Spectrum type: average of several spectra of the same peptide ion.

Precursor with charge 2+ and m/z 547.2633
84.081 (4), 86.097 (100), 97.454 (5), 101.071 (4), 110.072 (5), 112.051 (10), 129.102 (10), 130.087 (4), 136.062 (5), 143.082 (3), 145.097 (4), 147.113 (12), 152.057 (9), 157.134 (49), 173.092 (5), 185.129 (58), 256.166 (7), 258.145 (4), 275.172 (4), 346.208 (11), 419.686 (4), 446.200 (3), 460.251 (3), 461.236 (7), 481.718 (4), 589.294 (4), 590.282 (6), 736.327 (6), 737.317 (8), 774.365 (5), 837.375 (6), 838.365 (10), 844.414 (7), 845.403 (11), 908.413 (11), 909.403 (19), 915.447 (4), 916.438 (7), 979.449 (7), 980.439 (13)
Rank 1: IAATM[+15.9949]EN[+0.9840]AQK, probability 0.99
Explained intensity: 82%
Source protein: Maltose/maltodextrin-binding periplasmic protein (malE, P0AEX9)
Residues: 343-352
Taxon: Escherichia coli
Residues the ladder does not order: none
Peaks accounted for:
* 84.08 = immonium K-NH3
* 86.10 = immonium L/I
* 101.07 = immonium Q
* 129.10 = y1-H2O
* 130.09 = y1-NH3
* 143.08 = internal AA
* 145.10 = internal AT-CO
* 147.11 = y1
* 157.13 = a2
* 173.09 = internal AT
* 185.13 = b2
* 256.17 = b3
* 258.15 = y2-NH3
* 275.17 = y2
* 346.21 = y3
* 419.69 = y7 2+
* 446.20 = y8-H2O 2+
* 461.24 = y4
* 481.72 = y9-H2O 2+
* 590.28 = y5
* 737.32 = y6
* 774.37 = y7-CH4SO
* 838.37 = y7
* 845.40 = y8-CH4SO
* 909.40 = y8
* 916.44 = y9-CH4SO
* 980.44 = y9

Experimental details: The sample analysed here came from Escherichia coli. Precursor fragmentation: HCD.